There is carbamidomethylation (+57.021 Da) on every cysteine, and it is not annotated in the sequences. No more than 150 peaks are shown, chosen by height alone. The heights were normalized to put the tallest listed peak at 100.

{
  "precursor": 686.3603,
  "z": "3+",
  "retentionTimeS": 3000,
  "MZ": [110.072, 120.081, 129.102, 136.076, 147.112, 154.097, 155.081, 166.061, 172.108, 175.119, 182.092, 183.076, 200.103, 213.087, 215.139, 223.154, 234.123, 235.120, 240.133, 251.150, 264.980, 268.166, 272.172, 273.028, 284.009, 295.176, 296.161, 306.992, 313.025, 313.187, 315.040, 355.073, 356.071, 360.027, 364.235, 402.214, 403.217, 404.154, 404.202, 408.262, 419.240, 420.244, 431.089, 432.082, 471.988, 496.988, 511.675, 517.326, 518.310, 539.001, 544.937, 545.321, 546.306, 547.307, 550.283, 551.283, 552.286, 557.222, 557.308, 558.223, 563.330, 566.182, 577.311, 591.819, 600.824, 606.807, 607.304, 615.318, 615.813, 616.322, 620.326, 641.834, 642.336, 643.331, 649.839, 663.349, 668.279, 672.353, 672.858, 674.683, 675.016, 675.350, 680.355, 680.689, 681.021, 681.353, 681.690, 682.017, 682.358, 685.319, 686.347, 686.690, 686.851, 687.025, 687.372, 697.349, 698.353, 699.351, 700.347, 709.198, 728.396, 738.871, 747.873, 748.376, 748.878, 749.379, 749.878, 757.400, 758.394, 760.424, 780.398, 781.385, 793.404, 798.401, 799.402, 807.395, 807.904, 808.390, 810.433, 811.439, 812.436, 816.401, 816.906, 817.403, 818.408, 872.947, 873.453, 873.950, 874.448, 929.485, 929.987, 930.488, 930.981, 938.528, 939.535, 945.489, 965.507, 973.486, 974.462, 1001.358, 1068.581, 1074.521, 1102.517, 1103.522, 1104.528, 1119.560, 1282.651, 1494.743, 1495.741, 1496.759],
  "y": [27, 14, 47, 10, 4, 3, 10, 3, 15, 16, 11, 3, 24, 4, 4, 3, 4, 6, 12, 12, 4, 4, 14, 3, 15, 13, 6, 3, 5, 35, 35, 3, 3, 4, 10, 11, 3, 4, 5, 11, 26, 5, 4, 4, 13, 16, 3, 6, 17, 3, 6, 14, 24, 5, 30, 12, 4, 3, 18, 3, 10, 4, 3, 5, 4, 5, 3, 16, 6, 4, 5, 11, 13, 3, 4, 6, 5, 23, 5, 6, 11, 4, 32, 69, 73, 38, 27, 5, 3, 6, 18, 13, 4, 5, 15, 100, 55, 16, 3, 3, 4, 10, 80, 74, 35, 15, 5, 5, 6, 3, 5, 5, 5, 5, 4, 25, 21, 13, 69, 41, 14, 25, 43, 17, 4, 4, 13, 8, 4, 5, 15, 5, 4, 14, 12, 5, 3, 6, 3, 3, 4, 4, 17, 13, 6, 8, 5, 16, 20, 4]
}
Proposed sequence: QAILHPDTNEKIFMPFR
Estimated confidence: 0.99
Not ruled out: nothing close
Modified residues: none | Formula: C94H145N25O25S | Mass error: +1.3 ppm | Explained intensity: 71% | Bonds covered: 11 of 16 | Source protein: Sideroflexin-5 (SFXN5, Q8TD22) | Observed mass: 2056.059 Da | Stretches of unproven order: Q1-A2, P6-D7, T8-E10, P15-F16
Assigned peaks: 175.119 y1+ +R, 419.240 y3+ +PF, 550.283 y4+ +M, 697.349 y5+ +F, 810.433 y6+ +I, 938.528 y7+ +K, 1282.651 y10+ +TNE, 641.834 y10++, 1494.743 y12+ +PD, 747.873 y12++, 816.401 y13++ +H, 872.947 y14++ +L, 929.485 y15++ +I, 200.103 b2+ +QA, 313.187 b3+ +I, 563.330 b5+ +LH, 402.214 y3-NH3+, 793.404 y6-NH3+, 738.871 y12-H2O++, 807.395 y13-H2O++, 182.092 b2-H2O+, 183.076 b2-NH3+, 295.176 b3-H2O+, 296.161 b3-NH3+, 408.262 b4-H2O+, 545.321 b5-H2O+, 546.306 b5-NH3+, 757.400 b7-H2O+, 1102.517 b10-NH3+, 615.318 b11-H2O++, 672.353 b12-NH3++, 172.108 a2+, 680.355 precursor-H2O+++, 680.689 precursor-NH3+++, 213.087 int PD, 223.154 int LH-CO, 235.120 int HP, 251.150 int LH, 364.235 int ILH, 557.222 int PDTNE, 685.319 int PDTNEK, 110.072 imm H, 120.081 imm F, 403.217 y3-NH3+ isotope, 420.244 y3+ isotope, 547.307 b5-NH3+ isotope, 551.283 y4+ isotope, 552.286 y4+ 2nd isotope, 642.336 y10++ isotope, 672.858 b12-NH3++ isotope, 681.021 precursor-NH3+++ isotope, 681.353 precursor-NH3+++ 2nd isotope, 681.690 precursor-NH3+++ 3rd isotope, 698.353 y5+ isotope, 699.351 y5+ 2nd isotope, 748.376 y12++ isotope, 748.878 y12++ 2nd isotope, 749.379 y12++ 3rd isotope, 807.904 y13-H2O++ isotope, 811.439 y6+ isotope, 812.436 y6+ 2nd isotope, 816.906 y13++ isotope, 817.403 y13++ 2nd isotope, 939.535 y7+ isotope, 1103.522 b10-NH3+ isotope, 1104.528 b10-NH3+ 2nd isotope, 1495.741 y12+ isotope

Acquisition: Organism: Homo sapiens. Protease used: trypsin. Fragmented by HCD.